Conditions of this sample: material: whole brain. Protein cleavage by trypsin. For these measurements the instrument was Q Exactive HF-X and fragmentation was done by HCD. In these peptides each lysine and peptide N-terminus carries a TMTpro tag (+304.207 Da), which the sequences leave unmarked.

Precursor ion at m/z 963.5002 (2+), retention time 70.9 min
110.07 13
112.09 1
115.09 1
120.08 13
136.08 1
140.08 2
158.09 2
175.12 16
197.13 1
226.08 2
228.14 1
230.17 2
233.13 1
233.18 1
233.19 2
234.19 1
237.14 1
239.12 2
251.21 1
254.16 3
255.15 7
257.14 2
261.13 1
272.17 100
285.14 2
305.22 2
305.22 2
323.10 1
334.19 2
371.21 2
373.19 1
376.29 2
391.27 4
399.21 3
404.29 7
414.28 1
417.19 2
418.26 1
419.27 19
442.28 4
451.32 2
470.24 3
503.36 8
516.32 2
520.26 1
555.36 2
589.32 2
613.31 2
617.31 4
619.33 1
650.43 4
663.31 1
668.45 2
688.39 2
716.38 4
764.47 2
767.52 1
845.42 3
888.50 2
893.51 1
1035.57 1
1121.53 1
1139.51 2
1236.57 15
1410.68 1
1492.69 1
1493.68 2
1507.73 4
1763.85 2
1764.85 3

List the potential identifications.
{"NPPGFAFVEFEDPR": "99%"}

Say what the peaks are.
m/z 112.09: immonium R-NH3
m/z 120.08: immonium F
m/z 158.09: y1-NH3+
m/z 175.12: y1+
m/z 254.16: y2-H2O+
m/z 255.15: y2-NH3+
m/z 272.17: y2+
m/z 305.22: tag ion
m/z 373.19: internal PGFA
m/z 399.21: internal PPGF
m/z 470.24: internal PPGFA
m/z 516.32: b2+
m/z 520.26: internal PGFAF
m/z 617.31: internal PPGFAF
m/z 619.33: internal PGFAFV
m/z 663.31: y5+
m/z 888.50: b6+
m/z 1035.57: b7+
m/z 1410.68: y12+
m/z 1507.73: y13+

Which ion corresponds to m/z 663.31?
Identity of m/z 663.31: y5+ - the last 5 residues (FEDPR), charge 1+.

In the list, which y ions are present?
y1, y2, y5, y12 and y13.

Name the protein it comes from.
Serine/arginine-rich splicing factor 3 (Srsf3, P84104), residues 44 to 57 (other genes whose proteins hold it: 1).

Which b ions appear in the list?
b2, b6 and b7.